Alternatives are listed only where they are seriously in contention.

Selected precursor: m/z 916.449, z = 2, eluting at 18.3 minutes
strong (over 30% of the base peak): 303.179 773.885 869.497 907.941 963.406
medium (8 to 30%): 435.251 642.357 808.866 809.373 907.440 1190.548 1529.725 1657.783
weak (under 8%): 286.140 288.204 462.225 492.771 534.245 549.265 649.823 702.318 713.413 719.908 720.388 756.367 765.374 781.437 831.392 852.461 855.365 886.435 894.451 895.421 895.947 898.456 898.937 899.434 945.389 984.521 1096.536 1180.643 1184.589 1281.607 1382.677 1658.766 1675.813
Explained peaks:
* 303.179 = y2 +QR
* 642.357 = y5 +PLE
* 869.497 = y7 +AR
* 984.521 = y8 +D
* 492.771 = y8++
* 649.823 = y11++ +GQE
* 773.885 = y13++ +FT
* 831.392 = y14++ +D
* 286.140 = b3 +LGD
* 963.406 = b9
* 1190.548 = b11 +AR
* 1529.725 = b14 +PLE
* 765.374 = b14++
* 1657.783 = b15 +Q
* 781.437 = y6-NH3
* 852.461 = y7-NH3
* 1096.536 = y9-NH3
* 1281.607 = y11-NH3
* 702.318 = b7-NH3
* 945.389 = b9-H2O
* 1382.677 = b13-H2O
* 756.367 = b14-H2O++
* 907.440 = precursor-H2O++
* 907.941 = precursor-NH3++
Ranked matches: {"LGDFTGQEDARPLEQR": "99%"}
Modified residues: none; Formula: C77H122N24O28; Theoretical neutral mass: 1830.8860 Da; Matched intensity: 77%; Cleavages seen: 8 of 15; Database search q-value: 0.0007; Organism: Myxococcus xanthus; Precursor neutral mass: 1830.883 Da

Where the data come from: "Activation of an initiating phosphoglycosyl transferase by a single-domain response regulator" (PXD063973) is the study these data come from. This sample is of Myxococcus xanthus DK 1622 origin. Experimental condition: strain: DK1622 background; material: cells. Enzyme: trypsin. Note that the data were acquired on Orbitrap Exploris 480 with HCD fragmentation.